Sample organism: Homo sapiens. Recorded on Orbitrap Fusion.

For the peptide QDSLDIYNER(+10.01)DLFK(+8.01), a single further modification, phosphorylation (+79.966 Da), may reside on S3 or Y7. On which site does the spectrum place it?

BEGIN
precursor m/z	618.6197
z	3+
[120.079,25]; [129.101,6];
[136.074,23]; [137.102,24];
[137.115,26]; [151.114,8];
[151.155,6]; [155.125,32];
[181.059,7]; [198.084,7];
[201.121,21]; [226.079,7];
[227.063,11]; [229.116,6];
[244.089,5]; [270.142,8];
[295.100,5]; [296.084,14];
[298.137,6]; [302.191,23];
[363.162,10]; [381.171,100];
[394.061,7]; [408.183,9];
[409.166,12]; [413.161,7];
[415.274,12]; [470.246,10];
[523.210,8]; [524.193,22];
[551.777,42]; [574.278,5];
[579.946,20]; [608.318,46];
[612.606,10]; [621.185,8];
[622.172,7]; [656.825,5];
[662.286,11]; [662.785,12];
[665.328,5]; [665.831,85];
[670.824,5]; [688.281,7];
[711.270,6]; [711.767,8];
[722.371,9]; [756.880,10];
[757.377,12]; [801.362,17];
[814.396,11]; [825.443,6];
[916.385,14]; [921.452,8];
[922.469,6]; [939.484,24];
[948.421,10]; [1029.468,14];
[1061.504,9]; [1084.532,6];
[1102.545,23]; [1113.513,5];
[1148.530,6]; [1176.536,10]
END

Modification site S3, peptide QDS(+79.97)LDIYNER(+10.01)DLFK(+8.01). The observation of y8 2+ at 551.777, y9 2+ at 608.318 and y10 2+ at 665.831 is consistent with S3 and inconsistent with Y7.

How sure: secure, 99%
What each peak is: immonium F at 120.079, immonium Y at 136.074, y1-H2O at 137.115, y1 at 155.125, internal LD-CO at 201.121, b2-H2O at 226.079, b2-NH3 at 227.063, internal LD at 229.116, b2 at 244.089, y2 at 302.191, b3-NH3 at 394.061, y3 at 415.274, y7 2+ at 470.246, y8 2+ at 551.777, y9 2+ at 608.318, p-H2O 3+ at 612.606, b5-H2O at 621.185, b5-NH3 at 622.172, y10-H2O 2+ at 656.825, y10 2+ at 665.831, b11-H2O 2+ at 711.270, b11-NH3 2+ at 711.767, y11 2+ at 722.371, y12-H3PO4 2+ at 756.880, y12-H3PO4 2+ isotope at 757.377, b13-H3PO4 2+ at 801.362, y13-H3PO4 2+ at 814.396, y6 at 825.443, y7-NH3 at 922.469, y7 at 939.484, y8-H2O at 1084.532, y8 at 1102.545